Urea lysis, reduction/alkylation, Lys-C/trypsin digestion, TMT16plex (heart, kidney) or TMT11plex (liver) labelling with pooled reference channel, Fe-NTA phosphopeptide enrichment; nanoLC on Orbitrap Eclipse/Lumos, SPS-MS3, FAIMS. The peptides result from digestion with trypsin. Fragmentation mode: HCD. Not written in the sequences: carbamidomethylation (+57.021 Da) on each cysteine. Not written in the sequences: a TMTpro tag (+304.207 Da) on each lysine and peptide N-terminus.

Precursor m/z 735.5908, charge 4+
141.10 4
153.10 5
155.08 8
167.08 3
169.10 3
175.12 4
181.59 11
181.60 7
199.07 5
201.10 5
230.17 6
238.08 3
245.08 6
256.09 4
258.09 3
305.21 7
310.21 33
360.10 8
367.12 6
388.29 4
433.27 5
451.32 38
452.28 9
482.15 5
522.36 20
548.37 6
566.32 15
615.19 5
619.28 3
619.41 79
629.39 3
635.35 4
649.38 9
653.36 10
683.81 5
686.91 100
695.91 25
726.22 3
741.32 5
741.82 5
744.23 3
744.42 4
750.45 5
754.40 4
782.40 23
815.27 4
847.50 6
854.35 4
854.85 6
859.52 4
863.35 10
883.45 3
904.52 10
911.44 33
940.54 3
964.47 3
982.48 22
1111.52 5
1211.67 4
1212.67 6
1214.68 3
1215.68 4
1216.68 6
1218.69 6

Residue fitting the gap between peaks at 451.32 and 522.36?
Peak-to-peak difference 71.04; matches alanine (A), residue mass 71.04.

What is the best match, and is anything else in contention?
1. FNSEEAES[+79.9663]GEDEDIVGPMPAK 99%

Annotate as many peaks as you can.
141.10 = internal PA-CO, 155.08 = internal GP, 169.10 = internal PA, 245.08 = internal ED, 305.21 = whole tag, 310.21 = y3^2, 360.10 = internal DED, 451.32 = y1, 452.28 = b1, 522.36 = y2, 566.32 = b2, 619.41 = y3, 635.35 = b3-H2O, 653.36 = b3, 750.45 = y4, 754.40 = a4, 782.40 = b4, 847.50 = y5, 883.45 = a5, 904.52 = y6, 911.44 = b5, 964.47 = b6-H2O, 982.48 = b6, 1111.52 = b7, 1214.68 = y9-NH3, 1215.68 = y9-NH3 13C, 1216.68 = y9-NH3 13C2

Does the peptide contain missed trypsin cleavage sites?
None were missed.

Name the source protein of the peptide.
GPALPP motifs-containing protein 1 (Gpalpp1, Q69ZC8), residues 139 to 159.